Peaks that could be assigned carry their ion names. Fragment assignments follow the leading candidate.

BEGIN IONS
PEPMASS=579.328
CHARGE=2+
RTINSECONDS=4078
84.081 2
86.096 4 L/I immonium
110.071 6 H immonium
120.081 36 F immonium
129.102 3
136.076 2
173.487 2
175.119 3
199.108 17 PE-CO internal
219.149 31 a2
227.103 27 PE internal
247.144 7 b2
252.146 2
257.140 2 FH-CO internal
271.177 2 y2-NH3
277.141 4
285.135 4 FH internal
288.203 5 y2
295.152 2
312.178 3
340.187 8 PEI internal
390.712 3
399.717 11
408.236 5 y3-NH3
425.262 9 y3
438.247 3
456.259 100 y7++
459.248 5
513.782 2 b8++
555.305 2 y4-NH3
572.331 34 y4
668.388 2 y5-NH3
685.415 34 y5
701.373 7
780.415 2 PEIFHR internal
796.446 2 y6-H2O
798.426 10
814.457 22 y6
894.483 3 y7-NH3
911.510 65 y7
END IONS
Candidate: FVPEIFHRI - near certain
Molecular formula: C57H84N14O12
Monoisotopic mass: 1156.6393 Da
Share of listed intensity explained: 88%
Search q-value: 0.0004
Organism: Homo sapiens
Precursor neutral mass: 1156.641 Da
Order taken from the database: F1-V2

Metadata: Sample from Homo sapiens. Sample conditions: run type: fraction series; strain: SK-N-MC expressing HLA-A*02:01; material: cells; health: Ewing sarcoma; treatment: interferon gamma; dose: 100 IU/mL; time: 24 h; extract: HLA class I peptides (bb7.2 immunoprecipitation); fraction: 8. Measurement was carried out with no protease digestion. Acquisition details: instrument Orbitrap Fusion, fragmentation HCD.